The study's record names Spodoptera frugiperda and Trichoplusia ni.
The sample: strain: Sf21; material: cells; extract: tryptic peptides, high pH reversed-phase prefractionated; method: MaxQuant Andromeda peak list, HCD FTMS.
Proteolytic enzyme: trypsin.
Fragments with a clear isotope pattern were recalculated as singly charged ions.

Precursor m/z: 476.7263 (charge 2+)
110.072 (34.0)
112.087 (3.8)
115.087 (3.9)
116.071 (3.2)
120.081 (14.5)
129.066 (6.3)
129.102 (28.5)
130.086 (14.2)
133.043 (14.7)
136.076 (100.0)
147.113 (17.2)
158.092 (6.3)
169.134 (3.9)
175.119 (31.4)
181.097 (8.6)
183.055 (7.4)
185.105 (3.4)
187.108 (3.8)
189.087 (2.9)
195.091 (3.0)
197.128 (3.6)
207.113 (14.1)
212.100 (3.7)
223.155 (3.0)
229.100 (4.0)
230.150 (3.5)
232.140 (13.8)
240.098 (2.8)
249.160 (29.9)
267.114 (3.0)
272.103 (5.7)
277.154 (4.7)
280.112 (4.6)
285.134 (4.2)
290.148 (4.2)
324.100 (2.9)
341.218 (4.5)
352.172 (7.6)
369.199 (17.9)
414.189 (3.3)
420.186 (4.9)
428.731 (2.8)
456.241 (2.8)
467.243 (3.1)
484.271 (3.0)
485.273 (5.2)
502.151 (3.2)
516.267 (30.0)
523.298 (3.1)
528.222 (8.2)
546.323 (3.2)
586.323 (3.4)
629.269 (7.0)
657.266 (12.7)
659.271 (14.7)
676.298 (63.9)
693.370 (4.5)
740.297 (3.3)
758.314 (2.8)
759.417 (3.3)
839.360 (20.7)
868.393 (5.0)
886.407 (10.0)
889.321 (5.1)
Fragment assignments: imm H (110.072), imm R-NH3 (112.087), imm F (120.081), imm C(cam) (133.043), imm Y (136.076), y1-NH3 (158.092), y1 (175.119), y2 (232.140), a2 (249.160), b2 (277.154), internal-FH (285.134), internal-YC(cam) (324.100), y3-NH3 (352.172), y3 (369.199), y6++ (420.186), y4 (516.267), y5-NH3 (659.271), y5 (676.298), y6 (839.360)
Leading candidate: LYC(cam)FHGR (0.99)
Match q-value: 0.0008
Precursor neutral mass: 951.438 Da
Order not fixed by the main ion series: none